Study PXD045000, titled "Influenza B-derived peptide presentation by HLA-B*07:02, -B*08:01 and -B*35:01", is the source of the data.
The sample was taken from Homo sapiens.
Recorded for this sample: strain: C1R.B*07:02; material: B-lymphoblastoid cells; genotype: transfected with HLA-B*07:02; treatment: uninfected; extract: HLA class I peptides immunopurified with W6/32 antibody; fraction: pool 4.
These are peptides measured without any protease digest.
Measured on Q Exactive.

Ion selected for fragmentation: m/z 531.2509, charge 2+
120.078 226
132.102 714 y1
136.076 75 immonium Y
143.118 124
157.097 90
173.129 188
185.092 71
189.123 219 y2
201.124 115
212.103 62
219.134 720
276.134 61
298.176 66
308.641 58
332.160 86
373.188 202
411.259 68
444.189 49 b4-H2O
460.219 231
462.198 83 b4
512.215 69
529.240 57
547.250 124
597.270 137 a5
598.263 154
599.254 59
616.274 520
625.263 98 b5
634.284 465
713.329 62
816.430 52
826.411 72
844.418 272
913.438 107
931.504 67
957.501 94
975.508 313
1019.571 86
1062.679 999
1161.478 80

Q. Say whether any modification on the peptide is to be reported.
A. No, none.

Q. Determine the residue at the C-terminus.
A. Leucine or isoleucine (L/I)

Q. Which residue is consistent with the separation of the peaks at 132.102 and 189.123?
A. Subtraction gives 57.021, which matches the residue mass of glycine (G) (57.021).

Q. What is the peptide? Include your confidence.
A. YPNSYFTGL
Confidence in the match: 99%
Other possibilities: none close

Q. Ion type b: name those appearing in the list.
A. b4 and b5.